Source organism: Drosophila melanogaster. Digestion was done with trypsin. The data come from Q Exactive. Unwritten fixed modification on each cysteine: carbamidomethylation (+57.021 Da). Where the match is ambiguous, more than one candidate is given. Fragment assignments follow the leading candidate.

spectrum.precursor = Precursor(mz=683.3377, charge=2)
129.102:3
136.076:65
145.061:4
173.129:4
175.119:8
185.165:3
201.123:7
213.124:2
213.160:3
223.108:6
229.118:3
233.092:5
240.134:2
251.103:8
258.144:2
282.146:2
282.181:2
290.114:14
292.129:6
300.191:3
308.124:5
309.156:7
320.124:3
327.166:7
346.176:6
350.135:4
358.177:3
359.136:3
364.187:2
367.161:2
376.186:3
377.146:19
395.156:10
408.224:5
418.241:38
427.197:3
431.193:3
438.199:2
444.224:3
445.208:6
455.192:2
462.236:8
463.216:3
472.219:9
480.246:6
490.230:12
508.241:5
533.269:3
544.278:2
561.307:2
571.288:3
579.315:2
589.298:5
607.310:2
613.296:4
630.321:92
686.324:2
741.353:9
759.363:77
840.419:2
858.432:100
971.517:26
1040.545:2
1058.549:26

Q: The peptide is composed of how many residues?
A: The peptide has 13 residues.

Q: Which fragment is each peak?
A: imm Y 136.076; b(2) 145.061; SL-CO internal 173.129; y(1) 175.119; LV-CO internal 185.165; SL internal 201.123; LV internal 213.160; SY-CO internal 223.108; VE internal 229.118; SY-H2O internal 233.092; SY internal 251.103; SLV-H2O internal 282.181; b(3)-H2O 290.114; SLV internal 300.191; b(3) 308.124; YSL-H2O internal 346.176; YSL internal 364.187; a(4) 367.161; b(4)-H2O 377.146; b(4) 395.156; y(4) 418.241; a(5) 480.246; b(5)-H2O 490.230; b(5) 508.241; y(5) 533.269; a(6) 579.315; b(6)-H2O 589.298; b(6) 607.310; y(6)-NH3 613.296; y(6) 630.321; y(7)-H2O 741.353; y(7) 759.363; y(8)-H2O 840.419; y(8) 858.432; y(9) 971.517; y(10)-H2O 1040.545; y(10) 1058.549

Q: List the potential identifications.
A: GSYSLVEPDGSVR (0.99)

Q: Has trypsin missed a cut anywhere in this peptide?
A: No.